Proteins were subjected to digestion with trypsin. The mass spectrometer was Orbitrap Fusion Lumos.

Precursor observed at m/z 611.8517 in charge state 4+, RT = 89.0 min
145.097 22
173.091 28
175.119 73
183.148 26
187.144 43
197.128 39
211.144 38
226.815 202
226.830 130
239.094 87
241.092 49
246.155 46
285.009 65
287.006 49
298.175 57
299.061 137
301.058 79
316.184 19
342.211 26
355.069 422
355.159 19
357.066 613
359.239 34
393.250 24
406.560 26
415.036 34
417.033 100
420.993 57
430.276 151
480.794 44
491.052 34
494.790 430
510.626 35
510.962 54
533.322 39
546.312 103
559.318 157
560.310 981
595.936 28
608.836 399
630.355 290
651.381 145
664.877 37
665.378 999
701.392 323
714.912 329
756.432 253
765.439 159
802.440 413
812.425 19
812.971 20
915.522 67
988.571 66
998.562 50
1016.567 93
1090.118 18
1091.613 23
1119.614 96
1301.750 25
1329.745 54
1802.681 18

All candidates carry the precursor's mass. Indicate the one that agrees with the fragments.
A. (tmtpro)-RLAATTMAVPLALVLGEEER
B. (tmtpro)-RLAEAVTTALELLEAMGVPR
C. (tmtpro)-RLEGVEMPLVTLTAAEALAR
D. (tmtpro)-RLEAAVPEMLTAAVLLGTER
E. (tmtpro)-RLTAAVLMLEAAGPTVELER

The answer is C.

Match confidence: near certain
Explained peaks: {"145.097": "int(TA-CO)", "173.091": "int(TA)", "175.119": "y1", "183.148": "int(PL-CO)", "211.144": "int(PL)", "246.155": "y2", "298.175": "int(TLT-H2O)", "316.184": "int(TLT)", "342.211": "y3-NH3", "359.239": "y3", "430.276": "y4", "494.790": "b6(2+)", "559.318": "y5", "560.310": "b7(2+)", "608.836": "b8(2+)", "630.355": "y6", "665.378": "b9(2+)", "701.392": "y7", "714.912": "b10(2+)", "756.432": "b11-H2O(2+)", "765.439": "b11(2+)", "802.440": "y8", "812.971": "b12-H2O(2+)", "915.522": "y9", "988.571": "b6", "998.562": "y10-H2O", "1016.567": "y10", "1091.613": "b18-NH3(2+)", "1119.614": "b7", "1301.750": "a9", "1329.745": "b9"}